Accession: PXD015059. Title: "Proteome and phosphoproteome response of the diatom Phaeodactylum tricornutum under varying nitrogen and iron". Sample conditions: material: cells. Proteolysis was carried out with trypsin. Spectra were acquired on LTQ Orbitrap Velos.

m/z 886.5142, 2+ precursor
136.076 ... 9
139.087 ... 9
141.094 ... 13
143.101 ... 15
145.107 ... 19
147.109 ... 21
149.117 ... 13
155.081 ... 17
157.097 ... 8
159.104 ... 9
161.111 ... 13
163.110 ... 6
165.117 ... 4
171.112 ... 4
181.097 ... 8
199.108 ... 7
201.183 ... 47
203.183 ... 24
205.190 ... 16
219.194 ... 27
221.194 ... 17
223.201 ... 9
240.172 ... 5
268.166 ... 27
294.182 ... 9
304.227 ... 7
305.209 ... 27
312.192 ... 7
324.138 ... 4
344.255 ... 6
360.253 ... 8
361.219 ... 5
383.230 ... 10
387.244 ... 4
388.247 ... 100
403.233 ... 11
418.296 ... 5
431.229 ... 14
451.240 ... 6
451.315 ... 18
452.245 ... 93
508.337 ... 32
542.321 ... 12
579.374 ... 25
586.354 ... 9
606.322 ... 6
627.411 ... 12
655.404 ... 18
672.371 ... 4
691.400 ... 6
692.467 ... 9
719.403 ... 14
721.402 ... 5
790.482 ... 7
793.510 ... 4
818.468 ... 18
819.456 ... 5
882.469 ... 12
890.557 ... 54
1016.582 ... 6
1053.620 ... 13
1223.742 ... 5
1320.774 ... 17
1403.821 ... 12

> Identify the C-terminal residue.
Lysine, written K.

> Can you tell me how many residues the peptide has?
It has 11 residues.

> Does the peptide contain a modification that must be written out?
Yes, the peptide has an iTRAQ 8-plex tag on the N-terminus, oxidation on M1 and an iTRAQ 8-plex tag on K11.

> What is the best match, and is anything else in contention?
(itraq8)-M(ox)PGLYPTLAGK(itraq8) (confidence 99%)

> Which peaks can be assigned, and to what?
136.08 is immonium Y | 155.08 is PG internal | 171.11 is GL internal | 181.10 is PT-H2O internal | 199.11 is PT internal | 268.17 is PGL internal | 294.18 is PTL-H2O internal | 305.21 is tag ion | 312.19 is PTL internal | 383.23 is PTLA internal | 388.25 is y5-H2O++ | 431.23 is PGLY internal | 451.32 is y1+ | 452.25 is b1+ | 508.34 is y2+ | 542.32 is b3-CH4SO+ | 579.37 is y3+ | 606.32 is b3+ | 655.40 is b4-CH4SO+ | 692.47 is y4+ | 719.40 is b4+ | 793.51 is y5+ | 818.47 is b5-CH4SO+ | 882.47 is b5+ | 890.56 is y6+ | 1053.62 is y7+ | 1320.77 is y10+